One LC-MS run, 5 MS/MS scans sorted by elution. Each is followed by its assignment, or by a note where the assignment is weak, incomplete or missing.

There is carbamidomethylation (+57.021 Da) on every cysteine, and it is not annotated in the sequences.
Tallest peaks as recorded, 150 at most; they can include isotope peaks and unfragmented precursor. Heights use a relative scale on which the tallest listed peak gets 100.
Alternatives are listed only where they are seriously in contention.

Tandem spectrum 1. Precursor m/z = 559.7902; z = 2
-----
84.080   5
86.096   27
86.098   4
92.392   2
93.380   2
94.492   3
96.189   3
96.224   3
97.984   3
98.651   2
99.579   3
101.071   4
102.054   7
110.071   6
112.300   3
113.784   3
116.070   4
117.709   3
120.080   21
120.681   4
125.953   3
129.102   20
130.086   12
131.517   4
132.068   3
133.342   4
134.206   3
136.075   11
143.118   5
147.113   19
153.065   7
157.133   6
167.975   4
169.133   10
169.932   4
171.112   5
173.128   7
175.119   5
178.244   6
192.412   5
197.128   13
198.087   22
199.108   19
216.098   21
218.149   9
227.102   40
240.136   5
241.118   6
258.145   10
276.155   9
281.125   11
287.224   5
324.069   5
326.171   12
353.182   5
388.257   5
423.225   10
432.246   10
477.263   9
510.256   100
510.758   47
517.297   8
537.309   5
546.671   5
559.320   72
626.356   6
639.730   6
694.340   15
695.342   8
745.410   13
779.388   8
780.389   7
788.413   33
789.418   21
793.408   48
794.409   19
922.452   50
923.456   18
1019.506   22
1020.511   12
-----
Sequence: VPEVE(+14.02)QFEK
Confidence: high
Mods: methylation on E5
Error: +0.3 ppm
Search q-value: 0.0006
Peak labels: 510.26 y8++; 922.45 y7+; 793.41 y6+; 510.76 y8++ isotope; 227.10 int PE; 1019.51 y8+; 120.08 imm. F; 129.10 y1-H2O+; 147.11 y1+; 794.41 y6+ isotope; 199.11 int PE-CO; 923.46 y7+ isotope; 694.34 y5+; 197.13 b2+; 130.09 y1-NH3+; 1020.51 y8+ isotope; 326.17 b3+; 258.15 y2-H2O+; 423.23 y3+; 169.13 a2+; 276.16 y2+; 695.34 y5+ isotope; 102.05 imm. E; 84.08 imm. K-NH3; 101.07 imm. Q

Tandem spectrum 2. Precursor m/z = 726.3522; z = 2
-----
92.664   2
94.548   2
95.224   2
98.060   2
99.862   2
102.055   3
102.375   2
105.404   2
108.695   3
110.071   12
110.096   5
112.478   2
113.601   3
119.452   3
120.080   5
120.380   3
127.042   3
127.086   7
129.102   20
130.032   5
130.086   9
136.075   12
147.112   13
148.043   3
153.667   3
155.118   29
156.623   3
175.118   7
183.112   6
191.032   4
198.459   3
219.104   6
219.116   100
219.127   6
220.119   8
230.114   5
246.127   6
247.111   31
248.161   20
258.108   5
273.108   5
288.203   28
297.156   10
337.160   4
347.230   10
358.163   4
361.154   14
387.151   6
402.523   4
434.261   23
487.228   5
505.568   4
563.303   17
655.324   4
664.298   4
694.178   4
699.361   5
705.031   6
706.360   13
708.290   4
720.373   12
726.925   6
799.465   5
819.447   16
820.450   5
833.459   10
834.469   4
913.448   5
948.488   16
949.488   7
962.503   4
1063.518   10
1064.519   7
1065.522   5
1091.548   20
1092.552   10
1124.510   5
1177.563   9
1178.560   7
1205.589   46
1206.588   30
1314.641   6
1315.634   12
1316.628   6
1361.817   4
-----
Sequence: M(+15.99)VNE(+14.02)ELE(+14.02)ESVTK
Confidence: low
Could also be: M(+15.99)VNEE(+14.02)LE(+14.02)ESVTK, very low
Peak labels (top candidate): 219.12 a2+; 1205.59 y10+; 247.11 b2+; 1206.59 y10+ isotope; 434.26 y4+; 129.10 y1-H2O+; 1091.55 y9+; 248.16 y2+; 563.30 y5+; 819.45 y7+; 948.49 y8+; 361.15 b3+; 147.11 y1+; 706.36 y6+; 297.16 b3-CH4SO+; 1092.55 y9+ isotope; 347.23 y3+; 130.09 y1-NH3+; 220.12 a2+ isotope; 949.49 y8+ isotope; 387.15 int NE(+14.02)E; 183.11 b2-CH4SO+; 820.45 y7+ isotope; 230.11 int NE(+14.02)-CO; 258.11 int NE(+14.02); 273.11 int E(+14.02)E; 102.06 imm. E

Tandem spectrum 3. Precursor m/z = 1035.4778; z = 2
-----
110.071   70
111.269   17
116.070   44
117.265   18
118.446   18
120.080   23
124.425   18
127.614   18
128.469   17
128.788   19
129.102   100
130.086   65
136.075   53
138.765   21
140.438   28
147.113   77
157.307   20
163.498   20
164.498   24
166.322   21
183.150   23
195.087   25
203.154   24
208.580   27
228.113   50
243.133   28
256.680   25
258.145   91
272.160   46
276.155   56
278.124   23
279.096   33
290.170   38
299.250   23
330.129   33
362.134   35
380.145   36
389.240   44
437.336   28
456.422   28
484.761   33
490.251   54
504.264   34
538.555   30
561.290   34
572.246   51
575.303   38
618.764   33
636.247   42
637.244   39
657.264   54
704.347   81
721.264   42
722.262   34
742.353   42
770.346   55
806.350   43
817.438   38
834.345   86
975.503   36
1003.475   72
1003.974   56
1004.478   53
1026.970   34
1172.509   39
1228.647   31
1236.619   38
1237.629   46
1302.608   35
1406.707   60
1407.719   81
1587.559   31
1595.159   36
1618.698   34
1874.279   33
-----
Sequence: YDTM(+15.99)HGIFNGTIEADVE(+14.02)K
Confidence: moderate
Could also be: YDTMH(+15.99)GIFNGTIEADVE(+14.02)K, very low
Peak labels (top candidate): 129.10 y1-H2O+; 834.35 b7+; 1407.72 y13+ isotope; 704.35 y6+; 147.11 y1+; 1003.48 prec-CH4SO++; 110.07 imm. H; 130.09 y1-NH3+; 1406.71 y13+; 1003.97 prec-CH4SO++ isotope; 770.35 b7-CH4SO+; 657.26 b6-CH4SO+; 1004.48 prec-CH4SO++ 2nd isotope; 136.08 imm. Y; 272.16 y2-H2O+; 1237.63 y11+ isotope; 389.24 y3+; 806.35 a7+; 721.26 b6+; 1236.62 y11+; 817.44 y7+; 575.30 y5+; 290.17 y2+; 380.15 b3+; 975.50 y9+; 362.13 b3-H2O+; 1302.61 b12-CH4SO+; 504.26 y4+; 1026.97 prec-NH3++; 722.26 b6+ isotope; 279.10 b2+; 618.76 b11-NH3++; 120.08 imm. F

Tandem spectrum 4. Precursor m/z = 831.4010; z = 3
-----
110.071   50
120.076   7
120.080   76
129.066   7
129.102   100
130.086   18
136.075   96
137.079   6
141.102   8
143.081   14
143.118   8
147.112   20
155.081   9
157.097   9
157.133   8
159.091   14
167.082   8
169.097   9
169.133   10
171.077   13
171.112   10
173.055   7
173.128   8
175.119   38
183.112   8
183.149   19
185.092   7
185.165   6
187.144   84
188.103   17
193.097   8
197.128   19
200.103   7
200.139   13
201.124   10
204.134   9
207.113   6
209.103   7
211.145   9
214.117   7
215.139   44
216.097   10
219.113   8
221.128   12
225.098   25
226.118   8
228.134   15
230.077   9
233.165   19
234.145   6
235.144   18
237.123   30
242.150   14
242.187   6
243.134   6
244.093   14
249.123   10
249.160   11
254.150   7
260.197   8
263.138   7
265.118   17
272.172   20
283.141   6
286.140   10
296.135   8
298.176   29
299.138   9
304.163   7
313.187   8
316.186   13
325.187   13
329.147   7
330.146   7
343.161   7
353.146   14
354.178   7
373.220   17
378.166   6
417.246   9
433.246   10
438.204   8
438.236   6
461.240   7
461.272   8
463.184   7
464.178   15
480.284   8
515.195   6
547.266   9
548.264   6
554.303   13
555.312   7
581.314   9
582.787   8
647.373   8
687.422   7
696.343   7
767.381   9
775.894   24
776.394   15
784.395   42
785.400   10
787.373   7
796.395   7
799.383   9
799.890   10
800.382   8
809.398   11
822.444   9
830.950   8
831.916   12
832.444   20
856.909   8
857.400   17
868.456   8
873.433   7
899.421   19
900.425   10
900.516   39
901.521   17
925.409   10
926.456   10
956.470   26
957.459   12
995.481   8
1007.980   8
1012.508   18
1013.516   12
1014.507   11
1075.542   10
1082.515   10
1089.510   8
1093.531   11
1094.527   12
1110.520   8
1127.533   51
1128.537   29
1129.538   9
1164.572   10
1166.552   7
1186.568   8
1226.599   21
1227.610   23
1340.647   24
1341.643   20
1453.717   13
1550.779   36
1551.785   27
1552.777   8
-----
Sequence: TLTYYGDQPLNVDLDSE(+14.02)HLER
Confidence: high
Mods: methylation on E17
Error: -2.2 ppm
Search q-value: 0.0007
Peak labels: 136.08 imm. Y; 187.14 a2+; 1127.53 y9+; 110.07 imm. H; 215.14 b2+; 784.40 y6+; 175.12 y1+; 1550.78 y13+; 298.18 b3-H2O+; 1128.54 y9+ isotope; 1551.79 y13+ isotope; 775.89 y13++; 1340.65 y11+; 1227.61 y10+ isotope; 1226.60 y10+; 1341.64 y11+ isotope; 197.13 b2-H2O+; 899.42 y7+; 1012.51 y8+; 776.39 y13++ isotope; 464.18 int YGDQ; 554.30 y4+; 1453.72 y12+; 325.19 int PLN; 316.19 b3+; 1013.52 y8+ isotope; 785.40 y6+ isotope; 900.43 y7+ isotope; 1129.54 y9+ 2nd isotope; 417.25 y3+; 995.48 y8-NH3+; 1552.78 y13+ 2nd isotope; 329.15 int NVD; 461.24 b4-H2O+; 304.16 y2+; 137.08 imm. Y isotope

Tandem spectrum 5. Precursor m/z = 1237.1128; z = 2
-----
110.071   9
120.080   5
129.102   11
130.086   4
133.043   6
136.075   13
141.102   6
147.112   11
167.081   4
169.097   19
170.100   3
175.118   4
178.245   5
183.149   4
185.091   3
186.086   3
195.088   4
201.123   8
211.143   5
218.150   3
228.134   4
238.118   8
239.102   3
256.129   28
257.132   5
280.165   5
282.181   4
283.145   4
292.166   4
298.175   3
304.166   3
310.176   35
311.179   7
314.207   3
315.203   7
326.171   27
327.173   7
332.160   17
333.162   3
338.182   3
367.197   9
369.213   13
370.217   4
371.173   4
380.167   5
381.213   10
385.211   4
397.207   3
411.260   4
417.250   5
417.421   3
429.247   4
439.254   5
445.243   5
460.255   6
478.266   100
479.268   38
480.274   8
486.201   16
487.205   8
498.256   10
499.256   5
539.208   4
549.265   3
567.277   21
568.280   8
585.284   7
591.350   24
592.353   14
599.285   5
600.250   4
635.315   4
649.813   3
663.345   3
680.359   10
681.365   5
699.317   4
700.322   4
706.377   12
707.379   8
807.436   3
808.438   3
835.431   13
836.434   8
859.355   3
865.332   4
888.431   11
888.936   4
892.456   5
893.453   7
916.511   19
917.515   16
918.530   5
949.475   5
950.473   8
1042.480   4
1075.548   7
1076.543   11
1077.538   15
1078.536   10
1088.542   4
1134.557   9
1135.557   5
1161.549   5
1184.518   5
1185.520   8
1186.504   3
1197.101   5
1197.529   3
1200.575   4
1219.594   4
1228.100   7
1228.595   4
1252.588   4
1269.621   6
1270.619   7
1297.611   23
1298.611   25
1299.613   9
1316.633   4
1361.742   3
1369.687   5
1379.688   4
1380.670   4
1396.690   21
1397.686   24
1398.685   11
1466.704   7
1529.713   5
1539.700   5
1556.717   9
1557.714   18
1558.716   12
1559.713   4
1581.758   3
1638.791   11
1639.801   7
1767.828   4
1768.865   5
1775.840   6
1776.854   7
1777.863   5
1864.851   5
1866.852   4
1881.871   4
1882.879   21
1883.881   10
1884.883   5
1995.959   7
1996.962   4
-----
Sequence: (+43.01)-VNIESLHGGQGYVCPIDLPAYK
Confidence: very low
Peak labels: 478.27 y4+; 479.27 y4+ isotope; 310.18 y2+; 326.17 int PID; 1298.61 b12+; 591.35 y5+; 1397.69 b13+; 1882.88 b17+; 916.51 y8+; 169.10 int PA; 1557.71 b14+; 332.16 int PAY; 486.20 int CPID; 917.52 y8+ isotope; 592.35 y5+ isotope; 136.08 imm. Y; 1558.72 b14+ isotope; 706.38 y6+; 1076.54 y9+; 1398.69 b13+ isotope; 129.10 y1-H2O+; 147.11 y1+; 1883.88 b17+ isotope; 381.21 y3+; 1299.61 b12+ isotope; 110.07 imm. H; 707.38 y6+ isotope; 480.27 y4+ 2nd isotope; 950.47 b9+; 487.21 int CPID isotope; 201.12 int SL; 1995.96 b18+; 1270.62 a12+; 1228.10 prec-H2O++; 311.18 y2+ isotope; 327.17 int PID isotope; 893.45 b8+; 460.26 y4-H2O+; 133.04 imm. C(cam); 141.10 int PA-CO; 380.17 int HGGQ; 211.14 int PI; 1529.71 a14+; 439.25 int PIDL; 1369.69 a13+; 1539.70 b14-H2O+; 1884.88 b17+ 2nd isotope; 1864.85 b17-H2O+; 445.24 int LPAY; 183.15 int PI-CO; 282.18 int LPA; 1228.60 prec-H2O++ isotope; 371.17 int CPI; 228.13 int NI; 292.17 y2-H2O+; 130.09 y1-NH3+; 1767.83 b16+; 1996.96 b18+ isotope; 1559.71 b14+ 2nd isotope; 195.09 int HG; 333.16 int PAY isotope; 186.09 int GQ; 338.18 int SLH; 397.21 int DLPA; 170.10 int PA isotope; 649.81 b12++

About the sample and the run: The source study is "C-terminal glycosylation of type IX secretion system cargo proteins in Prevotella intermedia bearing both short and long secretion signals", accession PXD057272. This sample is of Prevotella intermedia ATCC 25611 = DSM 20706 origin. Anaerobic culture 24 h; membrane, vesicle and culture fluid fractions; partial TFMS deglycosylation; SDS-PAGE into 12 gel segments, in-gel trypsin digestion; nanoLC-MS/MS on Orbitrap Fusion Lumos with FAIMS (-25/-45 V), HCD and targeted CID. The enzyme used for digestion was trypsin. Mass spectrometer used: Orbitrap Fusion Lumos.